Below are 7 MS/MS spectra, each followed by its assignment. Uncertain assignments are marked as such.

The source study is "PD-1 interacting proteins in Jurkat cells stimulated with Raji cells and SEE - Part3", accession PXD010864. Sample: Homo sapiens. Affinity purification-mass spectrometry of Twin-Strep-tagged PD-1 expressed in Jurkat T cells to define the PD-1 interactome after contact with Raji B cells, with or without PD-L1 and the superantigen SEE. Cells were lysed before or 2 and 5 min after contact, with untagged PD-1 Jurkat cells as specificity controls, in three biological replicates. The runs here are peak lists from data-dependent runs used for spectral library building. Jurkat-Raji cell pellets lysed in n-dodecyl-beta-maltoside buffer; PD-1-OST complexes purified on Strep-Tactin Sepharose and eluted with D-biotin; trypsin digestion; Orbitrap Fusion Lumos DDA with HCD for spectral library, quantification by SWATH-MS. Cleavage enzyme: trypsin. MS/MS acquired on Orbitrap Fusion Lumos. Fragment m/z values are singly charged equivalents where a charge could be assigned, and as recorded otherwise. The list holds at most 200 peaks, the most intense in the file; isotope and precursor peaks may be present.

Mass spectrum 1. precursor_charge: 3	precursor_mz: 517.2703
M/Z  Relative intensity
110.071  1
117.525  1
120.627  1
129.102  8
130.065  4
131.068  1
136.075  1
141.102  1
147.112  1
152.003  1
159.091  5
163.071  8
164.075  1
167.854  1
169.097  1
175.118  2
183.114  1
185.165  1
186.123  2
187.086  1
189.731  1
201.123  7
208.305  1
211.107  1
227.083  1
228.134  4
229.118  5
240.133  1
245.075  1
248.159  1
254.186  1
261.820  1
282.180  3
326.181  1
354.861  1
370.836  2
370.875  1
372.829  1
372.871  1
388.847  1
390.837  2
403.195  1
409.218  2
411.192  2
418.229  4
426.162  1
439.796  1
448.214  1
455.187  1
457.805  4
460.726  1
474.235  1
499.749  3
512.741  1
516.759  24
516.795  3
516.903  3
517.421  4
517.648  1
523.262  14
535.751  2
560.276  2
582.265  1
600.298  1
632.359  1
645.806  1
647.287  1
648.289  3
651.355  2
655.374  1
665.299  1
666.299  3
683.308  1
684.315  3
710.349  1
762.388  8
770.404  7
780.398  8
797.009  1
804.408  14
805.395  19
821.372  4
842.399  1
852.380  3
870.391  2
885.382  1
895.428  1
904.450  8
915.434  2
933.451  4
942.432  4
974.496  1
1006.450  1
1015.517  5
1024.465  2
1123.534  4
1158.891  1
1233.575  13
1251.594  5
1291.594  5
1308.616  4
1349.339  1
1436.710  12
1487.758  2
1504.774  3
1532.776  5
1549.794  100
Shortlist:
1) [+57.0215]-LKQVEDEKNSFR (prob. 55%)
2) LK[+57.0215]QVEDEKNSFR (prob. 20%)
3) anything else (prob. 25%)
Localization is not certain.
Interpreted peaks (top candidate): 1549.79 -> prec | 523.26 -> y4 | 1233.58 -> y10-H2O | 780.40 -> y6 | 762.39 -> y6-H2O | 770.40 -> b6 | 1251.59 -> y10 | 1123.53 -> y9 | 282.18 -> b2-NH3 | 175.12 -> y1 | 409.22 -> y3 | 1024.47 -> y8 | 651.36 -> y5 | 655.37 -> b5 | 448.21 -> y7++ | 141.10 -> b2-H2O++ | 895.43 -> y7 | 326.18 -> y5++ | 1006.45 -> y8-H2O | 512.74 -> y8++

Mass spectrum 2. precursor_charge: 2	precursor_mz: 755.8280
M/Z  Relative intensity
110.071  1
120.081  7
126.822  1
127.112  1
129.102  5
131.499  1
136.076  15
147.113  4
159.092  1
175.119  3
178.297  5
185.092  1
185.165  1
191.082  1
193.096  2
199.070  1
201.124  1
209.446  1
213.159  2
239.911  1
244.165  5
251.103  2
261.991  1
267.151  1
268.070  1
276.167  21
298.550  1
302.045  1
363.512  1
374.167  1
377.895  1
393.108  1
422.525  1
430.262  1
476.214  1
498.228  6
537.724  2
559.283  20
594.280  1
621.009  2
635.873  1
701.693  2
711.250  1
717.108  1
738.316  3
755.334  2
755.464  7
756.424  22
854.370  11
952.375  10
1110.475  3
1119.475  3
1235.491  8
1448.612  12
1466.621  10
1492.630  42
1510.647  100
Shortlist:
1) VWDDGIIDPADTR + a calcium ion in place of two protons (+37.947 Da) (site open) (prob. 35%)
2) anything else (prob. 65%)
Interpreted peaks: 1510.65 -> prec | 276.17 -> y2 | 559.28 -> y5 | 952.38 -> b8 | 1235.49 -> b11 | 175.12 -> y1 | 1110.48 -> y10 | 374.17 -> y3-NH3 | 159.09 -> imm(W)

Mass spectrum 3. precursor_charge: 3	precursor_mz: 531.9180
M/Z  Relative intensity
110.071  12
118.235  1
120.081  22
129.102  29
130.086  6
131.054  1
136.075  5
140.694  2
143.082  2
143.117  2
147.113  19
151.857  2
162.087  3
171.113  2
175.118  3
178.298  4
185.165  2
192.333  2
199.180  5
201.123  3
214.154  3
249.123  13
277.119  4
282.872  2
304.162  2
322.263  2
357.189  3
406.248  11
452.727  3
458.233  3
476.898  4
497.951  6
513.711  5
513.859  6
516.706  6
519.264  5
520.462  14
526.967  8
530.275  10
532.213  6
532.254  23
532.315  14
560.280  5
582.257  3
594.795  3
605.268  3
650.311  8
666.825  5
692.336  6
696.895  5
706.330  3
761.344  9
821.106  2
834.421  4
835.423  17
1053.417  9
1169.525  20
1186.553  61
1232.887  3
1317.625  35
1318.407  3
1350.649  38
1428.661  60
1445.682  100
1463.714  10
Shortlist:
1) FEEEIK[+57.0215]AEQEER (prob. 70%)
2) anything else (prob. 30%)
Interpreted peaks: 1428.66 -> y11-H2O | 1317.63 -> y10 | 120.08 -> imm(F) | 249.12 -> a2 | 530.28 -> y8++ | 761.34 -> y6 | 650.31 -> y10-H2O++ | 277.12 -> b2 | 594.80 -> y9++ | 175.12 -> y1 | 452.73 -> b7++ | 304.16 -> y2

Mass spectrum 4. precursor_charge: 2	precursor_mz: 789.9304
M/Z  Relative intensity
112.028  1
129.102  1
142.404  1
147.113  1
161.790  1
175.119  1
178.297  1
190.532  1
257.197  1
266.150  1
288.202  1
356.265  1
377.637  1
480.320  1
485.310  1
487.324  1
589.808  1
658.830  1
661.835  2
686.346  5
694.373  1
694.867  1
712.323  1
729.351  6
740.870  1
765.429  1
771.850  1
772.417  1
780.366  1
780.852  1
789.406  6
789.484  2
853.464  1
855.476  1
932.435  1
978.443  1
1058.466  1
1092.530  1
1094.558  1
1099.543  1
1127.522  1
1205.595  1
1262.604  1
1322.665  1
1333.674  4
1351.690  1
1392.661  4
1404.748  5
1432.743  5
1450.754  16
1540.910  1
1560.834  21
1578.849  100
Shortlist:
1) KKVEAQLQELQVK + a calcium ion in place of two protons (+37.947 Da) (site open) (prob. 40%)
2) anything else (prob. 60%)
Interpreted peaks: 1578.85 -> prec | 1450.75 -> y12 | 1404.75 -> a12 | 1432.74 -> b12 | 1333.67 -> b11 | 661.84 -> y11++ | 1094.56 -> y9 | 1322.67 -> y11 | 129.10 -> y1-H2O | 485.31 -> b4 | 658.83 -> b11-NH3++ | 1205.60 -> y10-H2O | 1092.53 -> b9 | 257.20 -> b2 | 147.11 -> y1 | 356.27 -> b3 | 487.32 -> y4

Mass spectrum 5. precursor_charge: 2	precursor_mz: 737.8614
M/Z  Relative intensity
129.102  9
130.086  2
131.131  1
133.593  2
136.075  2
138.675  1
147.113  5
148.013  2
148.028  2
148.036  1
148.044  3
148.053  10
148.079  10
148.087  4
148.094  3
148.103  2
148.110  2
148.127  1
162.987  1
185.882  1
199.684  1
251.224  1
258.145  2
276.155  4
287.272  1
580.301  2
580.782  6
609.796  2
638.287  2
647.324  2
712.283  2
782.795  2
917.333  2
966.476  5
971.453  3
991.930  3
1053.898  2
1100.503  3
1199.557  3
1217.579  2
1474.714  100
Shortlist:
1) SAVGH[+57.0215]EYVAEVEK (prob. 70%)
2) anything else (prob. 30%)
Interpreted peaks: 1474.71 -> prec | 129.10 -> y1-H2O | 580.78 -> y9++ | 147.11 -> y1 | 966.48 -> y8 | 276.16 -> y2 | 971.45 -> b9 | 1199.56 -> b11 | 1100.50 -> b10 | 130.09 -> y1-NH3 | 136.08 -> imm(Y) | 258.15 -> b3 | 1217.58 -> y10 | 638.29 -> b6

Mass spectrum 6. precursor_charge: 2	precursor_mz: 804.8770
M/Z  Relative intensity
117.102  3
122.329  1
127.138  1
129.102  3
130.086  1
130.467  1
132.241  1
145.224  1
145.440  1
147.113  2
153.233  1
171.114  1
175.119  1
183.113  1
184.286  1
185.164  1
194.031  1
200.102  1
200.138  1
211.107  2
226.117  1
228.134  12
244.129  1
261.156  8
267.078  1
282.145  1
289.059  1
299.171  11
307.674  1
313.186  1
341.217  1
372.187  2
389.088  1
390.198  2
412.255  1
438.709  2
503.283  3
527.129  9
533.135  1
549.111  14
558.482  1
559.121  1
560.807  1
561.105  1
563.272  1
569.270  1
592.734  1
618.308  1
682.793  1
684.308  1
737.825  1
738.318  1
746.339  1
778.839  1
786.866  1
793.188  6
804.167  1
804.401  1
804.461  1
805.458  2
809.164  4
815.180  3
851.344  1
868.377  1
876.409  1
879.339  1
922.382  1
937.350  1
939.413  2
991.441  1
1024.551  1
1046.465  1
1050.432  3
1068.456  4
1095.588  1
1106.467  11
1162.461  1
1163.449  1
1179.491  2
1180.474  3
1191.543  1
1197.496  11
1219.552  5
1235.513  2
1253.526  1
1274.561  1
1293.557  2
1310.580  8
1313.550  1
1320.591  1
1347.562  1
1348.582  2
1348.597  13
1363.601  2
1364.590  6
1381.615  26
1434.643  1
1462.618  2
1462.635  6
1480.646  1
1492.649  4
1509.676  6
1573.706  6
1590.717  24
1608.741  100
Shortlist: no peptide assigned

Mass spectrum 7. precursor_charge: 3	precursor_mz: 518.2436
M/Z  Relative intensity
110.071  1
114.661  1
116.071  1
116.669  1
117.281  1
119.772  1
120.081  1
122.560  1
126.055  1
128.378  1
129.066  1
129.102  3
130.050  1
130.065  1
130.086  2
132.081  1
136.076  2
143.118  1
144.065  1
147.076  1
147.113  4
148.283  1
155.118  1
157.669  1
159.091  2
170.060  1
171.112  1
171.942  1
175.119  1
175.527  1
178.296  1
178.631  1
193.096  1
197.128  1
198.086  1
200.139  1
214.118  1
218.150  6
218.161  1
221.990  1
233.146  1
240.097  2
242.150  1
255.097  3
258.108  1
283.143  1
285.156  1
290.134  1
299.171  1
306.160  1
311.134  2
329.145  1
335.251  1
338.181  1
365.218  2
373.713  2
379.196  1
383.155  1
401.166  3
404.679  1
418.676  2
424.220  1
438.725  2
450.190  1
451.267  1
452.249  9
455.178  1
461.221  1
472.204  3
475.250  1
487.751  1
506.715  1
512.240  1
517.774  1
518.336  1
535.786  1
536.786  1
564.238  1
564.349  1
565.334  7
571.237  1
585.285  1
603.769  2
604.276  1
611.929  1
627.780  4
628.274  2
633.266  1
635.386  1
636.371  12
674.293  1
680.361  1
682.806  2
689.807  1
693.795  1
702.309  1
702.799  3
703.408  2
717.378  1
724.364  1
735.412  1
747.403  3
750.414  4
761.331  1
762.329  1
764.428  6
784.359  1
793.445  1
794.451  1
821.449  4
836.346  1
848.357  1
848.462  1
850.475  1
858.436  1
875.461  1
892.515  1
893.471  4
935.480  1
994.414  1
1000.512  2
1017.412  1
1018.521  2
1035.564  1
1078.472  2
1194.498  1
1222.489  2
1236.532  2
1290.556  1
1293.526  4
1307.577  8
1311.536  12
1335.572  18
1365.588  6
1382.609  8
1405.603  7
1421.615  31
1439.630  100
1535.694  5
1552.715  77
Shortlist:
1) IGQLEEQLEQEAK with a calcium ion in place of two protons (+37.947 Da) (unlocalised) (prob. 90%)
Interpreted peaks: 1439.63 -> y12 | 1552.72 -> prec | 1421.62 -> y12-H2O | 1335.57 -> b11 | 1382.61 -> y11 | 1307.58 -> a11 | 1365.59 -> y11-NH3 | 218.15 -> y2 | 147.11 -> y1 | 627.78 -> y10++ | 129.10 -> y1-H2O | 240.10 -> internal EQ-H2O | 1236.53 -> y10-H2O | 130.09 -> y1-NH3 | 682.81 -> y11-H2O++ | 311.13 -> internal QEA-H2O | 1078.47 -> b9 | 258.11 -> internal EQ | 512.24 -> prec-H2O+++ | 171.11 -> b2 | 242.15 -> internal QL | 143.12 -> a2 | 475.25 -> y4 | 299.17 -> b3 | 717.38 -> y6 | 329.15 -> internal QEA | 571.24 -> y9++ | 836.35 -> b7 | 200.14 -> y2-H2O